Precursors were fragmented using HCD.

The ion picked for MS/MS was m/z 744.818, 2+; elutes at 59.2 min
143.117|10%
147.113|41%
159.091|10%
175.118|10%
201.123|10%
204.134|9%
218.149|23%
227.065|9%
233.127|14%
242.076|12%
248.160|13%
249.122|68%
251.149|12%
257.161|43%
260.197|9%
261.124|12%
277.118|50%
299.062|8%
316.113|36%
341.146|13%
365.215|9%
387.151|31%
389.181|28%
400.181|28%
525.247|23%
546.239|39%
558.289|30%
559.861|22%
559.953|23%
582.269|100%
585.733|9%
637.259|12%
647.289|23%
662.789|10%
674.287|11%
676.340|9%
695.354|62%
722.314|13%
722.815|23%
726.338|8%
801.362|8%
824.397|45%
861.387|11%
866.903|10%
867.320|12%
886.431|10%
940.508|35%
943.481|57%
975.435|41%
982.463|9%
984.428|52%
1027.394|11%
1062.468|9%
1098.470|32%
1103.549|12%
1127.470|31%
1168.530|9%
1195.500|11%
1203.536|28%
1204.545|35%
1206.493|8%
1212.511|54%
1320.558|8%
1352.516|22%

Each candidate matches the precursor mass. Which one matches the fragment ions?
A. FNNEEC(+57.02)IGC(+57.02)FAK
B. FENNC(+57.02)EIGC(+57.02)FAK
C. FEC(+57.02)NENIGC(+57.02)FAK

Select B (FENNC(+57.02)EIGC(+57.02)FAK). Matches (b and y ions) = 7 for A, 11 for B and 8 for C.

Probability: 99%
Annotated peaks: 147.11 is y1+; 201.12 is y2-NH3+; 218.15 is y2+; 249.12 is a2+; 277.12 is b2+; 365.22 is y3+; 525.25 is y4+; 582.27 is y5+; 695.35 is y6+; 824.40 is y7+; 984.43 is y8+; 1098.47 is y9+; 1212.51 is y10+